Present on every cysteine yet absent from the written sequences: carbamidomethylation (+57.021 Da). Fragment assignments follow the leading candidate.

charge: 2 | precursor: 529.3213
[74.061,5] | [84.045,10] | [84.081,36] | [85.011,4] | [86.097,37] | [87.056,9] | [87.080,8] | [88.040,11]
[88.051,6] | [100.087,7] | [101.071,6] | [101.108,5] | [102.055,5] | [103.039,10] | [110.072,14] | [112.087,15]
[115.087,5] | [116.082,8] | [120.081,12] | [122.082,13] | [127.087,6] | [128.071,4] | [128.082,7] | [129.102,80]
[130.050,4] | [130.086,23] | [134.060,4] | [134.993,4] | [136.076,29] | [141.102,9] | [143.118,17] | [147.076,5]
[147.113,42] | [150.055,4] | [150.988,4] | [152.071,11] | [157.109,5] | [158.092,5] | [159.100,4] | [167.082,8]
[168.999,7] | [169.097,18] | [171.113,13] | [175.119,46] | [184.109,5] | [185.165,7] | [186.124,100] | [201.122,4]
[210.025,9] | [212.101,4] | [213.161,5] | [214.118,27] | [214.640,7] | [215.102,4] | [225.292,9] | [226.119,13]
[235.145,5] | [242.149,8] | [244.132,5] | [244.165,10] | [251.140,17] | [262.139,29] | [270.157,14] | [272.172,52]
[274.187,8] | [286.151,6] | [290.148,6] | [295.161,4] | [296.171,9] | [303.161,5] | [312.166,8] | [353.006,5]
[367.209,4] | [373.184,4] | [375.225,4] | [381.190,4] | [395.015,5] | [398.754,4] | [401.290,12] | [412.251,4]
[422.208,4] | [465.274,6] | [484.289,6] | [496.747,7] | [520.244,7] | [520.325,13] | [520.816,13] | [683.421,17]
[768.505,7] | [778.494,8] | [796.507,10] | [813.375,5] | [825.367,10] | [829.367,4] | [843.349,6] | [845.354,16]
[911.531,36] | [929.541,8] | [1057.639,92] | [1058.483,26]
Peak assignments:
147.113,y(1) +K
262.139,y(2) +D
375.225,y(3) +L
213.161,b(2) +VL
484.289,b(4) +RD
683.421,b(6) +AK
796.507,b(7) +L
398.754,b(7)++
911.531,b(8) +D
129.102,y(1)-H2O
130.086,y(1)-NH3
244.132,y(2)-H2O
778.494,b(7)-H2O
185.165,a(2)
768.505,a(7)
520.816,parent-NH3++
1057.639,parent
84.081,immonium K-NH3
86.097,immonium L/I
88.040,immonium D
101.108,immonium K
112.087,immonium R-NH3
Interpretation: VLRDAKLDK, 95%
Chemical formula: C46H84N14O14
Monoisotopic mass: 1056.6291 Da
Intensity explained: 38%
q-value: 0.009

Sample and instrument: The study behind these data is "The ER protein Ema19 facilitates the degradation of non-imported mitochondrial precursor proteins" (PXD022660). Species in the dataset: Chlamydomonas reinhardtii and Saccharomyces cerevisiae. The sample: material: cell lysate; medium: full medium with 2% glucose; extract: GFP-Trap co-immunoprecipitation, on-bead tryptic digest. The peptides result from digestion with trypsin. MS instrument: Q Exactive HF. The software merged each recognised isotope cluster into one peak at charge 1.